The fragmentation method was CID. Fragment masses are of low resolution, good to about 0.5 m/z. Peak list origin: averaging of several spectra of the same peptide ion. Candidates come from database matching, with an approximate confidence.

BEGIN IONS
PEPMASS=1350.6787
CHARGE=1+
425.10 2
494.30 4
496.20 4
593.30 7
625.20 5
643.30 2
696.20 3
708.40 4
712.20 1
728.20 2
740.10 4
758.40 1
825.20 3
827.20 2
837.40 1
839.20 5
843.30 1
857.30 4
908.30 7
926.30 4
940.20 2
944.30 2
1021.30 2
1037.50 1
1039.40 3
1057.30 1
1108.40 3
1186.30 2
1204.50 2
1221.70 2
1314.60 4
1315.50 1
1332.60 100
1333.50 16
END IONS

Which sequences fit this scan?
1) ELAEAEDVSIFK (99%)

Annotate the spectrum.
625.20: b6-H2O
708.40: y6
857.30: b8
926.30: b9-H2O
1039.40: b10-H2O
1108.40: y10
1332.60: precursor-H2O

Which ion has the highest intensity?
The peak at m/z 1332.60 belongs to precursor-H2O, i.e. the whole peptide after loss of water.